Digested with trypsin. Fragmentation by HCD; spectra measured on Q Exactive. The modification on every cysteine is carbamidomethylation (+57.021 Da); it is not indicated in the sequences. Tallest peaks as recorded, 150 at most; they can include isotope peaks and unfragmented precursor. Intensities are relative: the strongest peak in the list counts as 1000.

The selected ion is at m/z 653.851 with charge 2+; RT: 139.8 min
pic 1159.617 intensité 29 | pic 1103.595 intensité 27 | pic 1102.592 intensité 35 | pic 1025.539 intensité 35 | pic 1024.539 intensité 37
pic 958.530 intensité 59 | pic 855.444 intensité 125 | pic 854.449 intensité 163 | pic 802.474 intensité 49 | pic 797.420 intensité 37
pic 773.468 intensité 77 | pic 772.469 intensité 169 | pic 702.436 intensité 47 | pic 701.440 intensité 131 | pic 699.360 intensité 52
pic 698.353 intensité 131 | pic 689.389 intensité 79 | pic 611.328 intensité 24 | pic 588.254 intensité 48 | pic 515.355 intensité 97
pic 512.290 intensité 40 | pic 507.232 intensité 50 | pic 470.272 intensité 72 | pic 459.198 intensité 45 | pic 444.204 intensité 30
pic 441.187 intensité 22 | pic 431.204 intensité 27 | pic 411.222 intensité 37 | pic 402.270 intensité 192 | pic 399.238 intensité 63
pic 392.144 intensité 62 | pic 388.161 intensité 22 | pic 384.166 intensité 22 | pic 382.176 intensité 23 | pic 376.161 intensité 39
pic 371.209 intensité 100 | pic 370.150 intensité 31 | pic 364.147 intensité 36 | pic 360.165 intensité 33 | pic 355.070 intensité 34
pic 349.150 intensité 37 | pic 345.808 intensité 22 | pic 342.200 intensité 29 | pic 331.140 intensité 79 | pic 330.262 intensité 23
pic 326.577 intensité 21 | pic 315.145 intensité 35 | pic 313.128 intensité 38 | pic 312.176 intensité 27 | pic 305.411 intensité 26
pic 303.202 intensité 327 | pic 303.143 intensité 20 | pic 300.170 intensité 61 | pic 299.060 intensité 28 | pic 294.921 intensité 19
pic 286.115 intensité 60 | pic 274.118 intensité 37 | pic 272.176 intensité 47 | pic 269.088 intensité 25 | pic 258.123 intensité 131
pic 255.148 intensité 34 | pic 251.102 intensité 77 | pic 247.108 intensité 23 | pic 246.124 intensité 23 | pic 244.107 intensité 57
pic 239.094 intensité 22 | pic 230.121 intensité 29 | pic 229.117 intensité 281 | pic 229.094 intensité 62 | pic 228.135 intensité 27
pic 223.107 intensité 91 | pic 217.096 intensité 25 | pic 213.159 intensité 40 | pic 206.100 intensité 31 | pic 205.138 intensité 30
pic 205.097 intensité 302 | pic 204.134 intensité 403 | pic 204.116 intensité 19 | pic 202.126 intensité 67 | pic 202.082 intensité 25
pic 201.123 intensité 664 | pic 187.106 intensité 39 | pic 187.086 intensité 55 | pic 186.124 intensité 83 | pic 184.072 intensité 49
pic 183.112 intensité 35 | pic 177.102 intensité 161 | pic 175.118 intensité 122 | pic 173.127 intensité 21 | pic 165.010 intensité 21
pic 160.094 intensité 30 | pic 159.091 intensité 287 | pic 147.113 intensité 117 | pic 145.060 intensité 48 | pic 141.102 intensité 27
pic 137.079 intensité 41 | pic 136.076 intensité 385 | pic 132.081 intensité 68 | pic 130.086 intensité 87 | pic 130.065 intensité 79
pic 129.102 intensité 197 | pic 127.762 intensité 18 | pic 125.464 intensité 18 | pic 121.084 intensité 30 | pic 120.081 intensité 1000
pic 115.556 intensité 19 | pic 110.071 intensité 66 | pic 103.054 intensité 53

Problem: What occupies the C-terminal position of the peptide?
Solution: Lysine [K].

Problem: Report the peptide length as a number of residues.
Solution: Peptide length = 12 residues.

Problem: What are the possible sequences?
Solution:
1. FGSGWAWLVVGK [99%]

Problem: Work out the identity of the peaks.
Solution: 147.113 (y1 +K), 204.134 (y2 +G), 303.202 (y3 +V), 402.270 (y4 +V), 515.355 (y5 +L), 772.469 (y7 +AW), 1102.592 (y10 +SGW), 1159.617 (y11 +G), 205.097 (b2 +FG), 349.150 (b4 +SG), 129.102 (y1-H2O), 130.086 (y1-NH3), 186.124 (y2-H2O), 187.106 (y2-NH3), 187.086 (b2-H2O), 274.118 (b3-H2O), 331.140 (b4-H2O), 588.254 (b6-H2O), 177.102 (a2), 145.060 (internal GS), 184.072 (internal GSG-H2O), 202.082 (internal GSG), 213.159 (internal LV), 244.107 (internal GW), 258.123 (internal WA), 272.176 (internal WL-CO), 300.170 (internal WL), 315.145 (internal GWA), 371.209 (internal AWL), 388.161 (internal GSGW), 399.238 (internal WLV), 444.204 (internal WAW), 470.272 (internal AWLV), 120.081 (immonium F), 159.091 (immonium W), 121.084 (immonium F M+1), 160.094 (immonium W M+1), 205.138 (y2 M+1), 206.100 (b2 M+1), 773.468 (y7 M+1), 1103.595 (y10 M+1)

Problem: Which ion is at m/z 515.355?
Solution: The ion at m/z 515.355 is y5, corresponding to the last 5 residues (LVVGK), charge 1+.

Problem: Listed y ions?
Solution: y1, y2, y3, y4, y5, y7, y10 and y11.